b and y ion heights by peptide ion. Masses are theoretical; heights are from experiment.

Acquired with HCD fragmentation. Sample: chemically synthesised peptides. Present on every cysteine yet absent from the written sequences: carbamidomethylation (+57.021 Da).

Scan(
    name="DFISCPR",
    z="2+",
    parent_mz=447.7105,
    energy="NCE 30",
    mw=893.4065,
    ions=[(175.119,120,"y1"),(263.103,300,"b2"),(272.172,140,"y2"),(316.663,30,"y5++"),(432.202,130,"y3"),(519.234,999,"y4"),(632.318,939,"y5"),(779.387,30,"y6")]
)

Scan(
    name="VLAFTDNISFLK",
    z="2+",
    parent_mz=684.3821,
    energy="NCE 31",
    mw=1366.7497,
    ions=[(147.113,190,"y1"),(213.160,839,"b2"),(260.197,100,"y2"),(284.197,310,"b3"),(407.265,70,"y3"),(431.265,30,"b4"),(494.297,150,"y4"),(542.787,80,"y9++"),(607.381,40,"y5"),(634.848,30,"y11++"),(721.424,90,"y6"),(761.383,20,"b7"),(836.451,220,"y7"),(874.467,20,"b8"),(937.499,539,"y8"),(961.499,20,"b9"),(1084.567,529,"y9"),(1155.604,999,"y10"),(1268.688,60,"y11")]
)

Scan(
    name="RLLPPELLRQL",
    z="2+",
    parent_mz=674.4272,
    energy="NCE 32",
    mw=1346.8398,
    ions=[(132.102,80,"y1"),(270.192,90,"b2"),(383.277,500,"b3"),(434.766,60,"y7++"),(483.293,320,"y8++"),(529.346,50,"y4"),(544.851,999,"b9++"),(608.880,310,"b10++"),(642.430,380,"y5"),(706.425,579,"b6"),(819.509,310,"b7"),(868.525,140,"y7"),(932.593,320,"b8"),(965.578,809,"y8"),(1078.662,280,"y9"),(1191.746,400,"y10")]
)

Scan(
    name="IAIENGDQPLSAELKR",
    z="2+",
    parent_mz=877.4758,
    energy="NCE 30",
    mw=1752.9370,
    ions=[(175.119,150,"y1"),(185.128,350,"b2"),(298.213,150,"b3"),(303.214,70,"y2"),(416.298,100,"y3"),(427.255,70,"b4"),(545.341,60,"y4"),(607.330,50,"y11++"),(616.378,110,"y5"),(664.352,140,"y12++"),(703.410,200,"y6"),(713.346,130,"b7"),(728.873,300,"y13++"),(785.415,390,"y14++"),(816.494,50,"y7"),(820.934,220,"y15++"),(841.405,70,"b8"),(913.547,999,"y8"),(1041.605,440,"y9"),(1156.632,160,"y10"),(1213.654,350,"y11"),(1327.696,350,"y12"),(1456.739,260,"y13"),(1569.823,50,"y14")]
)